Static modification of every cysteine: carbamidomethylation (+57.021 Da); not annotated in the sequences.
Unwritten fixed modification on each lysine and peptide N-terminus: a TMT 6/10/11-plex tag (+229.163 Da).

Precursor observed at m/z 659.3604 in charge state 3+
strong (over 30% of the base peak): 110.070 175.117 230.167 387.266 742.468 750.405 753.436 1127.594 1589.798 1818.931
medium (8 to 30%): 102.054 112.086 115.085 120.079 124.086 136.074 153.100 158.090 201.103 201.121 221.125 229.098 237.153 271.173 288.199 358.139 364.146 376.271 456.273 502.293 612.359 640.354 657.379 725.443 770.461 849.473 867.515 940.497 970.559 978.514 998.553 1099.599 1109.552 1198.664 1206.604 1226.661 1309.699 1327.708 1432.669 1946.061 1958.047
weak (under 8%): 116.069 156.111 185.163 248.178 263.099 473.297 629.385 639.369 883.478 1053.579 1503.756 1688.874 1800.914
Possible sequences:
1. SRPSLPMEVTFDVLR (0.99)
Elemental formula: C85[13C]4H147N22[15N]O25S | Calculated monoisotopic mass: 1975.0764 Da | Precursor mass error: -8.6 ppm | Share of listed intensity explained: 81% | From protein: L-fucose kinase (NEMVEDRAFT_v1g168454, A7SAS0) | Organism: Nematostella vectensis | Neutral mass: 1975.059 Da | Stretches of unproven order: S1-R2, P3-S4
Marked peaks: 175.117 = y1; 1589.798 = b12; 387.266 = y3; 1127.594 = b8; 742.468 = a5; 750.405 = y6; 230.167 = intact tag; 753.436 = b5-NH3; 1206.604 = y10; 1327.708 = b10; 978.514 = y8; 120.079 = imm(F); 1099.599 = a8; 849.473 = y7; 998.553 = b7; 867.515 = b6; 657.379 = b4; 640.354 = b4-NH3; 1226.661 = b9; 970.559 = a7; 770.461 = b5; 201.103 = int. PM-CO; 1109.552 = y9; 229.098 = int. PM; 358.139 = int. PME; 271.173 = y2-NH3; 1309.699 = b10-H2O; 237.153 = b2^2; 288.199 = y2; 158.090 = y1-NH3; 502.293 = y4; 112.086 = imm(R-NH3); 364.146 = int. TFD; 456.273 = b2-NH3; 1198.664 = a9; 102.054 = imm(E); 201.121 = int. SL; 1688.874 = b13; 639.369 = b4-H2O; 473.297 = b2; 629.385 = a4; 263.099 = int. FD; 1503.756 = y13

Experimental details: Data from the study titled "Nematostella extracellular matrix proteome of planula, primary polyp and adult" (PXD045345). The sample was sourced from Nematostella vectensis. Sample conditions: material: decellularized mesoglea (extracellular matrix). The proteins underwent trypsin digestion. MS instrument: Q Exactive.